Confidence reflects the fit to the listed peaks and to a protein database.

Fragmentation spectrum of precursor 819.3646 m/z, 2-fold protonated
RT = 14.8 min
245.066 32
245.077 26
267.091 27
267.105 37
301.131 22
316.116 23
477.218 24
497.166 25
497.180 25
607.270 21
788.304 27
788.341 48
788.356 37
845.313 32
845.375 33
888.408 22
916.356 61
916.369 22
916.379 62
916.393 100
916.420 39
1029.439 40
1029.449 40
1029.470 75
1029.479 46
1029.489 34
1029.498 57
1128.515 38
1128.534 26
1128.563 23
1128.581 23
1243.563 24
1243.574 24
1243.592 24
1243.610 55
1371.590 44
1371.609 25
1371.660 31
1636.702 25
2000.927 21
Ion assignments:
y2	267.105
b2	245.077
b3	316.116
b7	788.304
b9	916.379
b10	1029.470
b11	1128.534
b12	1243.563
b13	1371.609
Interpretation: DEAATHYGAIVDQM(+15.99)T
Certainty: very high, 99%
Alternatives: none close
Mods: oxidation on M14; Molecular formula: C68H104N18O27S; Calculated mass: 1636.7039 Da; Explained intensity: 23%; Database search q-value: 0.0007; Protein match: Lysosomal alpha-mannosidase (MAN2B1, O00754); Species: Homo sapiens; Precursor neutral mass: 1636.715 Da

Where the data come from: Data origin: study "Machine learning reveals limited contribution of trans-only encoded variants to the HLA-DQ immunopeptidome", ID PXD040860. Sample: Homo sapiens. The sample: run type: fraction series; strain: IHW09063; material: HLA-homozygous B lymphoblastoid cells; medium: RPMI with 15% fetal bovine serum and sodium pyruvate; extract: HLA-DQ-bound peptides (SPVL3 antibody affinity eluate); fraction: RP-HPLC fraction 21. Enzyme field: none; sample not digested. The peptides were measured on TripleTOF 5600.